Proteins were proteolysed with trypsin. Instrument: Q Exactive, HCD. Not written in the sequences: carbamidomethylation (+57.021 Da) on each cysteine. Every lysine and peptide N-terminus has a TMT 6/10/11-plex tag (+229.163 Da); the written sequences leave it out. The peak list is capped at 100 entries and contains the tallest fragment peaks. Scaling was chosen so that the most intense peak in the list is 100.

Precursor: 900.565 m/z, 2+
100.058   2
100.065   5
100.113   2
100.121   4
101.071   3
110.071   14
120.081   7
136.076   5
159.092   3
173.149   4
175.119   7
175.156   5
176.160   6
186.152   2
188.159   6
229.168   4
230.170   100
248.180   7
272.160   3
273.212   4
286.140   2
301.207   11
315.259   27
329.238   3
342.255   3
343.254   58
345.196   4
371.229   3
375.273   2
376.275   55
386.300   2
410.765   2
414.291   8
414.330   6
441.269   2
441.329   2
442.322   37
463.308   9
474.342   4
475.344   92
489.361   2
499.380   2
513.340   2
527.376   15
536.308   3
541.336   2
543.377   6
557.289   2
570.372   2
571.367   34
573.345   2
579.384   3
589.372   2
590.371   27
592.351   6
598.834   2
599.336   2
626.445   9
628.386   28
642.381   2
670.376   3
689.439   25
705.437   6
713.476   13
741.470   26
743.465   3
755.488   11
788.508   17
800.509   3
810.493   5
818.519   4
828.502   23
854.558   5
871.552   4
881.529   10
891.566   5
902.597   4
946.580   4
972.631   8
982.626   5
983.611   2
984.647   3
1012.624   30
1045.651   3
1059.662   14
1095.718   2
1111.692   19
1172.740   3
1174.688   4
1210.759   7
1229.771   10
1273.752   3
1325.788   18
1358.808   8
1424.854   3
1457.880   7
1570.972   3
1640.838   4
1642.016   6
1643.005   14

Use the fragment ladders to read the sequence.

Precursor: m/z 900.565; charge: 2+; neutral mass: 1799.115 Da.

From the C-terminus, the y series, with water plus one proton (19.018) as its origin:
y1 376.275: +357.257 = K(+229.16)
y2 475.344: +99.069 = V
y3 590.371: +115.027 = D
y4 689.439: +99.068 = V
y5 788.508: +99.069 = V
y7 972.631: +184.123 = possibly A + L/I (order not shown)
y8 1059.662: +87.031 = S
y9 1172.740: +113.078 = L/I
y10 1229.771: +57.031 = G
y11 1358.808: +129.037 = E
y12 1457.880: +99.072 = V
Last y ion to whole peptide (MH+): 342.24 = L/I with the terminal +229.16

With a proton (1.007) as the starting point, the b ladder from the N-terminus reads:
b1 343.254: +342.247 = L/I with the terminal +229.16
b2 442.322: +99.068 = V
b3 571.367: +129.045 = E
b4 628.386: +57.019 = G
b5 741.470: +113.084 = L/I
b6 828.502: +87.032 = S
b8 1012.624: +184.122 = possibly A + L/I (order not shown)
b9 1111.692: +99.068 = V
b10 1210.759: +99.067 = V
b11 1325.788: +115.029 = D
b12 1424.854: +99.066 = V
Delta mass, final b ion to full peptide (MH+ minus water): 357.26 = K(+229.16)

What the steps support is LVEGLS{184.122}VVDVK; they leave the rest open. L = Leu or Ile.

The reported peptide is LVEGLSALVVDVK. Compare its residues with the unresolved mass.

AL accounts for the 184.122 gap (calc. 184.121).
Calculated mass 1799.117 Da; observed 1799.115 Da.

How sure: secure, 99%
Explained peaks: 230.170 (whole tag), 475.344 (y(2)), 343.254 (b(1)), 376.275 (y(1)), 442.322 (b(2)), 571.367 (b(3)), 1012.624 (b(8)), 628.386 (b(4)), 590.371 (y(3)), 315.259 (a(1)), 741.470 (b(5)), 689.439 (y(4)), 828.502 (b(6)), 1111.692 (b(9)), 1325.788 (b(11)), 788.508 (y(5)), 1059.662 (y(8)), 713.476 (a(5)), 1229.771 (y(10)), 881.529 (b(7)-H2O), 1358.808 (y(11)), 972.631 (y(7)), 1210.759 (b(10)), 1457.880 (y(12)), 414.330 (a(2)), 810.493 (b(6)-H2O), 891.566 (p-H2O^2+), 272.160 (int(LSA)), 1424.854 (b(12)), 371.229 (int(SALV)), 800.509 (a(6)), 1172.740 (y(9)), 573.345 (y(3)-NH3), 286.140 (int(VEG))